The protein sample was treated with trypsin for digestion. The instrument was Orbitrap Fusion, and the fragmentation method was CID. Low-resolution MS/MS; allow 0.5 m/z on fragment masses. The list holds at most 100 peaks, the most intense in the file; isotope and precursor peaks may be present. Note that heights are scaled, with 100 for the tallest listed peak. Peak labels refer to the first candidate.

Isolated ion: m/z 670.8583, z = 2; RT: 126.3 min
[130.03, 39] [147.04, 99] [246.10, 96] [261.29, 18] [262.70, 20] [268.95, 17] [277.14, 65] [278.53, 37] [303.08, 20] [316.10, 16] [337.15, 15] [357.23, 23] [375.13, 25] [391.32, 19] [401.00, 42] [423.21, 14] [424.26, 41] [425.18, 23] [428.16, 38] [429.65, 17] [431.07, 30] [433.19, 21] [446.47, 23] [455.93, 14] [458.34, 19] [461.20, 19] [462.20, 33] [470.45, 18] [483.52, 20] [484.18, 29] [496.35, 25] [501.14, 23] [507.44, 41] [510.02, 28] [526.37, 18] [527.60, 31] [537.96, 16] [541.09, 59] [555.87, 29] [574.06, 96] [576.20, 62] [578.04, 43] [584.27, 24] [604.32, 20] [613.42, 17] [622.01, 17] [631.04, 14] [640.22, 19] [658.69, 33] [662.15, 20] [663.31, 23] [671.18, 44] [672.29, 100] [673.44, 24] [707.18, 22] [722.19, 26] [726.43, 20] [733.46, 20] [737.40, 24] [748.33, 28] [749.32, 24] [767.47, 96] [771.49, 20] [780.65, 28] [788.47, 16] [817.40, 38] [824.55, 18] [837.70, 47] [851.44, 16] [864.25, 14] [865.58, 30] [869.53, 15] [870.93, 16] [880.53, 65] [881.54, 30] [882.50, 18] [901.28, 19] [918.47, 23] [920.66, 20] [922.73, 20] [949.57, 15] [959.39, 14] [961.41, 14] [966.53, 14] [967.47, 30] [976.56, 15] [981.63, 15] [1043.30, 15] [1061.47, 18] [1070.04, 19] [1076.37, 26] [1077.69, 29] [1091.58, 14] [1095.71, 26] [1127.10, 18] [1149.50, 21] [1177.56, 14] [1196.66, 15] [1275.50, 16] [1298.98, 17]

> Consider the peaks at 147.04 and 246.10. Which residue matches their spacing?
They sit 99.06 apart, and that matches valine (V) (residue mass 99.07).

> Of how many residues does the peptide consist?
Residue count: 11.

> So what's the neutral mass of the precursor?
The value is 1339.702 Da, the product of (m/z − 1.00728) and 2.

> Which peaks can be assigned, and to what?
y(1)+ +Q = 147.04 | y(2)+ +V = 246.10 | y(4)+ +SQ = 461.20 | b(2)+ +YL = 277.14 | b(3)+ +F = 424.26 | b(6)+ +LTE = 767.47 | b(7)+ +L = 880.53 | b(8)+ +S = 967.47 | y(1)-NH3+ = 130.03 | b(8)-H2O+ = 949.57 | y(10)+ or b(10)-NH3+ = 1177.56 | b(7)+ 13C = 881.54

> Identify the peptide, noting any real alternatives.
YLFLTELSQVQ
Reliability: 99%
Lower-ranked matches: none close

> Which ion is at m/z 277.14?
The signal at m/z 277.14 is annotated b(2)+: the first 2 residues (YL), charge 1+.